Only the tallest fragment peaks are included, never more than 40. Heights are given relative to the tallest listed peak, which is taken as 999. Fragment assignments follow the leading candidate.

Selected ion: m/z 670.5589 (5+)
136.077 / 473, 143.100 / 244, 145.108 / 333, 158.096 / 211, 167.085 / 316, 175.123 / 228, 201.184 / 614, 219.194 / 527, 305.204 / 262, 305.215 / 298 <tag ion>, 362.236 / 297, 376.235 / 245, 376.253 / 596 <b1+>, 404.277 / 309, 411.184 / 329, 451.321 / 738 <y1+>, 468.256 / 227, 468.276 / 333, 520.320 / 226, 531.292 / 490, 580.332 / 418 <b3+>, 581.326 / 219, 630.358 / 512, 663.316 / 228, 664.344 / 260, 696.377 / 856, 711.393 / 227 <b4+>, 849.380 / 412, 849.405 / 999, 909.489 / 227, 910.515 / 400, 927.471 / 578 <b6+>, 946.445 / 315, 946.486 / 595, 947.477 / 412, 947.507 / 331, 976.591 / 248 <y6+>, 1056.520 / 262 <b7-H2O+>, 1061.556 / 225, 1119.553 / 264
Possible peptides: {"[+304.2054]-AFGMTDFINPQDSDK[+304.2054]PPSELVK[+304.2054]": "90%"}
Formula: C129[13C]21H238N35[15N]3O45S
Theoretical neutral mass: 3347.7840 Da
Mass error: -7.7 ppm
Intensity explained: 22%
Bonds covered: 6 of 21
Neutral mass: 3347.758 Da
Order taken from the database: F2-G3, T5-D6, F7-P16, P17-V21
Likely also present: [+304.2054]-GWDEGVLGMQVGEVAR (3+), giving y5+ 531.292, y6+ 630.358, b5+ 849.405, y9+ 946.486

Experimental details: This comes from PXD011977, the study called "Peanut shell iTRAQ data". The sample was prepared from Arachis hypogaea. The sample was digested using trypsin. Instrument: TripleTOF 5600.